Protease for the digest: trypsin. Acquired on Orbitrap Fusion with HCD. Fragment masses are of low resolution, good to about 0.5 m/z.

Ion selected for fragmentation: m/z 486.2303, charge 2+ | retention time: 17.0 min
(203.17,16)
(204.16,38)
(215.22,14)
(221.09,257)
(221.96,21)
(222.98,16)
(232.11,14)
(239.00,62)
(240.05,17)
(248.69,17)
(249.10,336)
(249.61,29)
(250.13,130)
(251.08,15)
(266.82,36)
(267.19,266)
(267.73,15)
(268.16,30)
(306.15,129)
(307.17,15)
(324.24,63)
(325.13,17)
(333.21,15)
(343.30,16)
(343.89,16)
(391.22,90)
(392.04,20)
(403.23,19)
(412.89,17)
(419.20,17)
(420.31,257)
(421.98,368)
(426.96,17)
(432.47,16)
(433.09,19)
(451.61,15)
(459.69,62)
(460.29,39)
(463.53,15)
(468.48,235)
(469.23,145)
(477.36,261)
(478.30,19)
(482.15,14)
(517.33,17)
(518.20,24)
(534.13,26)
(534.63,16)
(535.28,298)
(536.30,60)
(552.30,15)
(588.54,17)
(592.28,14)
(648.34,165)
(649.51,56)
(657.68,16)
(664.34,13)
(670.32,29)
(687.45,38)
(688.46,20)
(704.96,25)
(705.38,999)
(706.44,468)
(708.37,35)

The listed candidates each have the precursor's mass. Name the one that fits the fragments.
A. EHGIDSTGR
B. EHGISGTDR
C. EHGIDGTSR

A = EHGIDSTGR.

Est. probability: 99%
Fragment matches:
  239.00 a2+
  249.10 b2-H2O+
  267.19 b2+
  306.15 b3-H2O+
  324.24 b3+
  420.31 y4+
  421.98 y8++
  477.36 precursor-H2O++
  518.20 y5-NH3+
  534.13 b5-H2O+
  535.28 y5+
  536.30 y5+ 13C
  648.34 y6+
  649.51 y6+ 13C
  687.45 y7-H2O+
  705.38 y7+
  706.44 y7+ 13C